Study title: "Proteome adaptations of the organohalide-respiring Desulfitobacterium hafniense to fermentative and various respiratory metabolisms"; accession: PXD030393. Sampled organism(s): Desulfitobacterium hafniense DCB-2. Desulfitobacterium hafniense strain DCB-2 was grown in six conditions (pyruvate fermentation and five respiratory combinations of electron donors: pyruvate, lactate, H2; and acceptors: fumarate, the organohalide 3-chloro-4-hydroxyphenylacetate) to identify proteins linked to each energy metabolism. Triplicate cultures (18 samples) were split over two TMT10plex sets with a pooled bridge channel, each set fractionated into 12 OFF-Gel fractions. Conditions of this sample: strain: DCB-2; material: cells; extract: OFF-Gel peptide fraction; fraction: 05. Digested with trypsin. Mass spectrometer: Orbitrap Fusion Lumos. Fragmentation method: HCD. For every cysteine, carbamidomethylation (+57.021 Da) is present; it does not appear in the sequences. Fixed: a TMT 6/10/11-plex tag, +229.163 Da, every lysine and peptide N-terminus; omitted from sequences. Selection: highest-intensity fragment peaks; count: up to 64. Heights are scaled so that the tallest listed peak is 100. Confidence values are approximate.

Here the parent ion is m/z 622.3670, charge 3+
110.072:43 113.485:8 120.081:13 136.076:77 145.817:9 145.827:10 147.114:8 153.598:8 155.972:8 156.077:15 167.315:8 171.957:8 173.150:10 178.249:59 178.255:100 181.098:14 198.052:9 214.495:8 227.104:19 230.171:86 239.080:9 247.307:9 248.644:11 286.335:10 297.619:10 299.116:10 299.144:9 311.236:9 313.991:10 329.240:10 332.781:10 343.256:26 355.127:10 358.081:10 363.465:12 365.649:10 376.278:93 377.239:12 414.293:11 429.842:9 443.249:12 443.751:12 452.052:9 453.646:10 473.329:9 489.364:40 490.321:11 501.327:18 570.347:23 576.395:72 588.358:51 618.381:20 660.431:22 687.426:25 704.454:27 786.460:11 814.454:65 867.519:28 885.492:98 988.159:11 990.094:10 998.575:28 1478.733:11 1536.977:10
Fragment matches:
- 376.278: y1+ +K
- 489.364: y2+ +L
- 576.395: y3+ +S
- 704.454: y4+ +Q
- 867.519: y5+ +Y
- 343.256: b1+ +L
- 414.293: b2+ +A
- 501.327: b3+ +S
- 588.358: b4+ +S
- 814.454: b6+ +PE
- 885.492: b7+ +A
- 998.575: b8+ +I
- 687.426: y4-NH3+
- 570.347: b4-H2O+
- 473.329: a3+
- 786.460: a6+
- 227.104: int PE
- 136.076: immonium Y
- 230.171: whole tag
Sequences that fit: {"LASSPEAIYQSLK": 0.99}
Modifications: only the fixed ones | Formula: C79[13C]8H143N17[15N]2O25 | From protein: Helicase domain protein (Dhaf_0637, B8FV56) | Protein's organism: Desulfitobacterium hafniense | Measured neutral mass: 1864.079 Da | Residues whose order the peaks leave open: P5-E6